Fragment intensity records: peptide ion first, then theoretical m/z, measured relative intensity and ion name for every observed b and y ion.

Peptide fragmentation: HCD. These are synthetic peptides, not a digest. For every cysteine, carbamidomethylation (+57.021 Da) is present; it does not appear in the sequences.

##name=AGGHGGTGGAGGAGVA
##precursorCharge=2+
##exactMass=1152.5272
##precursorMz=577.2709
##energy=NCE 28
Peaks
129.066/11 [b2]
186.087/22 [b3]
189.123/110 [y2]
246.145/59 [y3]
317.182/18 [y4]
323.146/14 [b4]
362.162/5 [b10++]
374.203/11 [y5]
380.168/9 [b5]
390.673/35 [b11++]
419.184/233 [b12++]
431.225/24 [y6]
437.189/12 [b6]
454.702/403 [b13++]
483.213/999 [b14++]
502.262/4 [y7]
532.747/173 [b15++]
538.237/27 [b7]
595.258/24 [b8]
616.305/7 [y9]
652.280/37 [b9]
723.317/105 [b10]
780.338/66 [b11]
831.396/3 [y12]
837.360/120 [b12]
908.397/218 [b13]
965.418/737 [b14]
1064.487/7 [b15]
//

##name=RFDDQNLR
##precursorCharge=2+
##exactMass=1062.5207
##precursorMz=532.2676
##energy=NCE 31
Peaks
175.119/395 [y1]
267.619/7 [b4++]
288.203/59 [y2]
304.177/58 [b2]
331.648/7 [b5++]
388.670/35 [b6++]
402.246/23 [y3]
419.204/416 [b3]
445.212/11 [b7++]
530.305/999 [y4]
534.231/932 [b4]
645.331/376 [y5]
662.289/160 [b5]
760.358/154 [y6]
776.332/347 [b6]
889.416/181 [b7]
907.427/315 [y7]
//

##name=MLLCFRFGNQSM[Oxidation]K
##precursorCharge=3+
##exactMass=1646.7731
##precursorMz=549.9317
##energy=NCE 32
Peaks
147.113/135 [y1]
245.132/344 [b2]
294.148/74 [y2]
358.216/21 [b3]
381.180/58 [y3]
492.240/27 [y8++]
565.774/159 [y9++]
623.282/24 [y5]
645.790/483 [y10++]
702.332/999 [y11++]
758.874/368 [y12++]
//

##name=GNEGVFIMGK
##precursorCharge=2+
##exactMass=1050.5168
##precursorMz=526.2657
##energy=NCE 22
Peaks
147.113/53 [y1]
172.072/455 [b2]
204.134/274 [y2]
301.114/236 [b3]
335.175/339 [y3]
347.701/8 [y6++]
358.136/38 [b4]
440.733/55 [y8++]
448.259/186 [y4]
457.204/117 [b5]
497.755/69 [y9++]
595.327/999 [y5]
604.273/18 [b6]
694.396/212 [y6]
717.357/38 [b7]
751.417/728 [y7]
848.397/35 [b8]
880.460/432 [y8]
//

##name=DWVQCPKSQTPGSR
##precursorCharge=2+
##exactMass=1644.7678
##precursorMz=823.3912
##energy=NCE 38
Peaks
175.119/157 [y1]
302.114/916 [b2]
319.172/13 [y3]
401.182/185 [b3]
416.225/280 [y4]
430.733/24 [y8++]
479.259/93 [y9++]
517.273/101 [y5]
529.241/17 [b4]
559.275/73 [y10++]
623.304/21 [y11++]
645.331/70 [y6]
672.838/65 [y12++]
732.363/288 [y7]
860.458/97 [y8]
957.511/999 [y9]
1117.542/378 [y10]
1245.600/266 [y11]
1344.669/81 [y12]
//

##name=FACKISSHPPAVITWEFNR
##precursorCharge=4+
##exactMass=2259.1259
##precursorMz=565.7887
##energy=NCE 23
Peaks
175.119/20 [y1]
219.113/25 [b2]
283.140/11 [y4++]
289.162/18 [y2]
376.180/111 [y5++]
379.143/12 [b3]
426.704/86 [y6++]
436.230/285 [y3]
483.246/11 [y7++]
503.934/69 [b14+++]
514.753/10 [b9++]
547.611/11 [y14+++]
565.961/999 [b15+++]
598.798/65 [b11++]
620.323/21 [b5]
648.332/547 [b12++]
704.874/422 [b13++]
707.354/18 [b6]
733.881/34 [y12++]
751.352/251 [y5]
755.398/318 [b14++]
820.913/11 [y14++]
848.437/115 [b15++]
852.400/122 [y6]
912.959/21 [b16++]
931.445/34 [b8]
//

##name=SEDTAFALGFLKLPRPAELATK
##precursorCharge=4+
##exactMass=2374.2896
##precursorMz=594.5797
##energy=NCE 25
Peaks
147.113/13 [y1]
217.082/301 [b2]
248.160/9 [y2]
332.109/62 [b3]
433.157/40 [b4]
504.194/21 [b5]
514.312/23 [y14+++]
548.330/25 [y10++]
552.007/21 [y15+++]
575.686/68 [y16+++]
612.377/13 [y11++]
624.708/201 [y17+++]
648.387/171 [y18+++]
682.070/194 [y19+++]
720.412/999 [y20+++]
763.426/54 [y21+++]
770.964/108 [y14++]
827.506/54 [y15++]
863.025/40 [y16++]
936.559/19 [y17++]
//

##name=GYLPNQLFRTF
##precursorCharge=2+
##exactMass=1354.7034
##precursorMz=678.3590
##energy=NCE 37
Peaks
166.086/92 [y1]
221.092/281 [b2]
267.134/44 [y2]
334.176/26 [b3]
423.235/150 [y3]
511.775/110 [y8++]
568.317/10 [y9++]
570.303/284 [y4]
683.388/246 [y5]
811.446/249 [y6]
925.489/368 [y7]
1022.542/999 [y8]
1135.626/41 [y9]
//

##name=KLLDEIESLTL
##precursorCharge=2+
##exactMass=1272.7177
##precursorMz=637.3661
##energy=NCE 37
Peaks
132.102/411 [y1]
233.150/999 [y2]
242.186/60 [b2]
346.234/8 [y3]
355.270/139 [b3]
356.716/6 [b6++]
421.237/8 [b7++]
464.753/13 [b8++]
470.297/143 [b4]
571.819/27 [b10++]
599.340/254 [b5]
712.424/276 [b6]
841.467/199 [b7]
928.499/302 [b8]
1041.583/90 [b9]
1142.630/10 [b10]
//

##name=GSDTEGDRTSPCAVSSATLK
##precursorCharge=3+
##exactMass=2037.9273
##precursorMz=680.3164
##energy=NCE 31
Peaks
145.061/172 [b2]
147.113/191 [y1]
260.088/153 [b3]
260.197/92 [y2]
361.135/166 [b4]
517.271/710 [y10++]
519.314/127 [y5]
606.346/489 [y6]
705.414/371 [y7]
775.386/999 [y15++]
839.907/656 [y16++]
890.431/486 [y17++]
936.482/157 [y9]
947.944/285 [y18++]
1006.407/377 [b10]
1033.535/276 [y10]
//

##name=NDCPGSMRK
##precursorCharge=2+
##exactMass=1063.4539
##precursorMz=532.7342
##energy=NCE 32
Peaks
147.113/54 [y1]
230.077/222 [b2]
303.214/17 [y2]
338.184/125 [y6++]
390.108/241 [b3]
418.199/327 [y7++]
434.254/29 [y3]
475.713/50 [y8++]
521.286/45 [y4]
578.308/126 [y5]
675.361/999 [y6]
835.391/169 [y7]
918.356/10 [b8]
950.418/22 [y8]
//

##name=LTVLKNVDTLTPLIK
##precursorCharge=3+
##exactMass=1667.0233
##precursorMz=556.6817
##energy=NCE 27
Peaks
147.113/128 [y1]
187.144/445 [y3++]
215.139/458 [b2]
260.197/61 [y2]
314.207/47 [b3]
342.736/29 [y6++]
442.266/82 [b8++]
470.334/271 [y4]
492.790/69 [b9++]
557.329/999 [y10++]
571.381/349 [y5]
599.856/28 [b11++]
621.377/311 [y11++]
677.919/458 [y12++]
684.465/190 [y6]
727.453/896 [y13++]
777.977/594 [y14++]
785.513/221 [y7]
883.525/71 [b8]
900.540/178 [y8]
984.572/87 [b9]
999.608/48 [y9]
1113.651/78 [y10]
1241.746/45 [y11]
//

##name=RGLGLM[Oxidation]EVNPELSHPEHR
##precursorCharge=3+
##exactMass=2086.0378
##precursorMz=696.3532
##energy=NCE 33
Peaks
175.119/297 [y1]
249.163/24 [b5++]
312.178/330 [y2]
322.681/95 [b6++]
338.170/125 [y5++]
381.686/81 [y6++]
387.202/116 [b7++]
438.228/110 [y7++]
441.220/23 [y3]
493.758/92 [b9++]
497.319/224 [b5]
538.273/999 [y4]
542.284/79 [b10++]
551.275/431 [y9++]
608.297/77 [y10++]
644.355/157 [b6]
675.332/590 [y5]
762.364/406 [y6]
773.397/380 [b7]
775.393/30 [b14++]
872.466/169 [b8]
875.448/419 [y7]
888.441/32 [b16++]
986.509/513 [b9]
1004.491/86 [y8]
1101.544/493 [y9]
1212.604/76 [b11]
1215.587/95 [y10]
1325.688/26 [b12]
1412.720/30 [b13]
//